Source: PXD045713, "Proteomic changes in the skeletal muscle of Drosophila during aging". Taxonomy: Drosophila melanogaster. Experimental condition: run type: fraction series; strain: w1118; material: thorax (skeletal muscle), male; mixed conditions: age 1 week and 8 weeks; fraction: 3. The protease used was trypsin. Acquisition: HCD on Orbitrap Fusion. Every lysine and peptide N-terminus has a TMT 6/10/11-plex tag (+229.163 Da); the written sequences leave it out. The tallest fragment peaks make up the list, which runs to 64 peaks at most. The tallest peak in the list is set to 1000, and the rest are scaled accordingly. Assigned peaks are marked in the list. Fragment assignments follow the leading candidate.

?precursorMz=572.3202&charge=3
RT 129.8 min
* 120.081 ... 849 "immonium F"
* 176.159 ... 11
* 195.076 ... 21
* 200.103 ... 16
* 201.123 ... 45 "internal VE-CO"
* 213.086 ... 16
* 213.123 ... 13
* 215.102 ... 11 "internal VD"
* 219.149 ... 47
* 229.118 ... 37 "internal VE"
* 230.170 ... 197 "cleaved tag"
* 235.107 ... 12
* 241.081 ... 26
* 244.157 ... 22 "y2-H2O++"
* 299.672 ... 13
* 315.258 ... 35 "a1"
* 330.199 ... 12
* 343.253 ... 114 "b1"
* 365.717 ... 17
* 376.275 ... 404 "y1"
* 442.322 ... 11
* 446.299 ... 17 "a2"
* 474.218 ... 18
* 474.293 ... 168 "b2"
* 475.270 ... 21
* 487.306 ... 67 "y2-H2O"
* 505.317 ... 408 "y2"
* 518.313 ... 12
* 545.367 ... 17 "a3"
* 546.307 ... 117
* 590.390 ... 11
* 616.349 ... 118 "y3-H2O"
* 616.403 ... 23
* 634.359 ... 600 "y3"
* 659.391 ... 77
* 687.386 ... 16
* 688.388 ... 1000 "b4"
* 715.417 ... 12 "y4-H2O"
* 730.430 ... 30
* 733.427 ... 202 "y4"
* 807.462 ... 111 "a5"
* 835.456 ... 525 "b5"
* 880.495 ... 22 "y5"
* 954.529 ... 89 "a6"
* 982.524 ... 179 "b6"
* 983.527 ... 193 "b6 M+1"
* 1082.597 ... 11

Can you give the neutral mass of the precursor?
1713.939 Da. Working: subtract the proton mass 1.00728 from the m/z, then multiply by 3.

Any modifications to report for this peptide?
No, nothing to report.

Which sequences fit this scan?
LMVDFFVEEK - 99%